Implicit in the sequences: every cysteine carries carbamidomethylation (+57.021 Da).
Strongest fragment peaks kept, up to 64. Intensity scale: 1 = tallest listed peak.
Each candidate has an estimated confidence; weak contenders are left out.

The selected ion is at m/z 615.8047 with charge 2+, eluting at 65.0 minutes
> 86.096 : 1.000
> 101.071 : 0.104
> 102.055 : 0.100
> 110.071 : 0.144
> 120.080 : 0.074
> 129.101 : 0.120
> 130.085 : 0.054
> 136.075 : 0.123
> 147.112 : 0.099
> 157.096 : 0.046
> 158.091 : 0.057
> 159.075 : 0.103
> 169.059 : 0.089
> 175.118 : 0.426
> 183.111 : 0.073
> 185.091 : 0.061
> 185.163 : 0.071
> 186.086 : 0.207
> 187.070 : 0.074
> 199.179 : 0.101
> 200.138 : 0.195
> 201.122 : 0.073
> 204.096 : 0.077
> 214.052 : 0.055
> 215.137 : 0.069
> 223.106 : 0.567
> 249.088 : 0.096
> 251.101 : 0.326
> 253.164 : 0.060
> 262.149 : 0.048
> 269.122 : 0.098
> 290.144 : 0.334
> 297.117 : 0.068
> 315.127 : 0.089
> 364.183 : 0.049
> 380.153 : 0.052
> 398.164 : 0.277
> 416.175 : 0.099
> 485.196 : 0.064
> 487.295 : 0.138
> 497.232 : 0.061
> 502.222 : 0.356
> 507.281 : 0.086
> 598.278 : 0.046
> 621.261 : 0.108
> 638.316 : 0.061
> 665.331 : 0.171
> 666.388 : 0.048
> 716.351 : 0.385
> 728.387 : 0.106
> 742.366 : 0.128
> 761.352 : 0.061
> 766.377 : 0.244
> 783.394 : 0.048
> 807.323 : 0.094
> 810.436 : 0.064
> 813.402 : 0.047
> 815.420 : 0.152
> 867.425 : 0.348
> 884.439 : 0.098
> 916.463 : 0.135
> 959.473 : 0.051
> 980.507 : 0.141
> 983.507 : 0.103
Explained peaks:
* 175.118 = y1
* 262.149 = y2
* 665.331 = y6
* 766.377 = y7
* 867.425 = y8
* 980.507 = y9
* 251.101 = b2
* 364.183 = b3
* 158.091 = y1-NH3
* 223.106 = a2
* 86.096 = immonium L/I
* 101.071 = immonium Q
* 120.080 = immonium F
* 136.075 = immonium Y
Best candidate: SYLTTGFQASR
Assignment confidence: probable, 90%
Other contenders: none
PTMs: none
Chemical formula: C54H83N15O18
Precursor mass error: -7.5 ppm
Organism: Sparus aurata

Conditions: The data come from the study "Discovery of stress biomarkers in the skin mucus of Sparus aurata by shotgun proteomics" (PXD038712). The sample derives from Sparus aurata. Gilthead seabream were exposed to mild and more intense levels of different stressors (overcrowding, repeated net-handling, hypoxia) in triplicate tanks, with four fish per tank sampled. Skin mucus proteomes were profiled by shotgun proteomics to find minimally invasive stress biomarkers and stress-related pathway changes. The sample: material: skin mucus; treatment: hypoxia. The protease here was trypsin. Data were collected on Q Exactive.